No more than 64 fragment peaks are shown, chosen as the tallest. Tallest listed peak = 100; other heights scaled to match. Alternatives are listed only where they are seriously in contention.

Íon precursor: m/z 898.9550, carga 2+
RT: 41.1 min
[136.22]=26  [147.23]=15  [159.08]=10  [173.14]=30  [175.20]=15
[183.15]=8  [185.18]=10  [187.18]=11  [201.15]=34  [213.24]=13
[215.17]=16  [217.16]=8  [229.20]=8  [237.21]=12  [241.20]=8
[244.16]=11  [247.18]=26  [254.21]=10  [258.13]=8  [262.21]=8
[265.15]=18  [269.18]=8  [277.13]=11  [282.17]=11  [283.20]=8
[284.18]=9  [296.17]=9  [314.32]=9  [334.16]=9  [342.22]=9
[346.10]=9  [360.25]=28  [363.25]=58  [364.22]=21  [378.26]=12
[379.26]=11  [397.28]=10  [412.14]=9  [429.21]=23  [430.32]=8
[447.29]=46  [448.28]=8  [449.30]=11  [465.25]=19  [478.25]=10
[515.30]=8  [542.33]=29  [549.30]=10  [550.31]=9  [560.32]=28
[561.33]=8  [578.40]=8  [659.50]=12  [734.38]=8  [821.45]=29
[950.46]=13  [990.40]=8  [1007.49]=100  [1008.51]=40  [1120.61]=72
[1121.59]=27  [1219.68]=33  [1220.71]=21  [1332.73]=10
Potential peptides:
1. SIYTLVLGESNAADTSR (confidence 99%)
Elemental formula: C76H125N21O29
Monoisotopic mass: 1795.8952 Da
Precursor mass error: +0.1 ppm
Explained intensity: 62%
Bonds covered: 14 of 16
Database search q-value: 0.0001
From protein: ER membrane protein complex subunit 3 (551505, A0A7M7RC33)
Peak labels:
1007.49 y10
1120.61 y11
363.25 y3
447.29 b4-18
1008.51 y10 iso1
201.15 b2
1219.68 y12
173.14 a2
821.45 y8
560.32 b5-18
1121.59 y11 iso1
136.22 immonium Y
1220.71 y12 iso1
364.22 b3
465.25 b4
175.20 y1
950.46 y9
659.50 b6-18
244.16 y2-18
478.25 y4
549.30 y5
1332.73 y13
183.15 b2-18
448.28 b4-18 iso1
578.40 b5
262.21 y2
561.33 b5-18 iso1
734.38 y7

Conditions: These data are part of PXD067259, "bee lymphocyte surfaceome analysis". Taxon: Apis mellifera. Sample conditions: material: hemocytes; extract: cell-surface tryptic shaving peptides. The protease here was trypsin. Setup: Orbitrap Exploris 240, HCD. MS2 resolution: low (0.5 m/z tolerance).